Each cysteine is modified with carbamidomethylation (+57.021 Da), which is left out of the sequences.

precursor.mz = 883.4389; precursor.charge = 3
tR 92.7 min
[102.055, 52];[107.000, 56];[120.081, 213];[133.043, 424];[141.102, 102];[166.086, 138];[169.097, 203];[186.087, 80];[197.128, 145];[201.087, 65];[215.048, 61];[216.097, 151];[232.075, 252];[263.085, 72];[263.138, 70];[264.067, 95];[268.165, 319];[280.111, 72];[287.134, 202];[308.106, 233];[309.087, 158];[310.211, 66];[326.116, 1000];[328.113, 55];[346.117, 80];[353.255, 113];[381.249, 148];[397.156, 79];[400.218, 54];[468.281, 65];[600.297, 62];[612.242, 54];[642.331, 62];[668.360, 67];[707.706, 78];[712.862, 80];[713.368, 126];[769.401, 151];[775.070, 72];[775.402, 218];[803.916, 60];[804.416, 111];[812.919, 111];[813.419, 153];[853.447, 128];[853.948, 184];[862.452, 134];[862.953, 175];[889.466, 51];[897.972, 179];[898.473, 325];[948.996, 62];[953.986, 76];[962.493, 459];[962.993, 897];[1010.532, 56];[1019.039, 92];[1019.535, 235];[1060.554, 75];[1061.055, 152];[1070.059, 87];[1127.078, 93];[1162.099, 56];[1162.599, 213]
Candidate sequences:
1. APVISAEKAYHEQLSVAEITNACF | confident, 99%
Mods: only the fixed ones; Formula: C117H182N30O38S; Explained intensity: 81%; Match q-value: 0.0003; Residues the ladder does not order: A1-P2, A6-E7, K8-Q13, T20-N21
Assigned peaks: immonium E at 102.06; immonium F at 120.08; immonium C(cam) at 133.04; a2 at 141.10; y1 at 166.09; b2 at 169.10; internal NA at 186.09; internal PV at 197.13; internal AE at 201.09; internal TN at 216.10; internal AC at 232.08; b3 at 268.17; internal TNA at 287.13; y2-H2O at 308.11; internal PVI at 310.21; y2 at 326.12; internal NAC at 346.12; a4 at 353.26; b4 at 381.25; y3 at 397.16; internal AEKA at 400.22; b5 at 468.28; y5 at 612.24; b7 at 668.36; b13^2 at 712.86; b13^2 isotope at 713.37; b14^2 at 769.40; b15-H2O^2 at 803.92; b15-H2O^2 isotope at 804.42; b15^2 at 812.92; b15^2 isotope at 813.42; b16-H2O^2 at 853.45; b16-H2O^2 isotope at 853.95; b16^2 at 862.45; b16^2 isotope at 862.95; b17-NH3^2 at 889.47; b17^2 at 897.97; b17^2 isotope at 898.47; b18-NH3^2 at 953.99; b18^2 at 962.49; b18^2 isotope at 962.99; b19^2 at 1019.04; b20-H2O^2 at 1060.55; b20-NH3^2 at 1061.06; b22^2 at 1162.10

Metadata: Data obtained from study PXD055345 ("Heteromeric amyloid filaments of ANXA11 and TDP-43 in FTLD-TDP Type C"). In terms of species, the sample is from Homo sapiens. Sample details: material: prefrontal cortex, sarkosyl-insoluble filament extract; clinical group: FTLD-TDP type C; extract: sarkosyl-insoluble, chymotrypsin digest; fraction: 1. Peptides were produced with chymotrypsin as the protease. The mass spectrometer used was Q Exactive Plus, with HCD as the fragmentation method.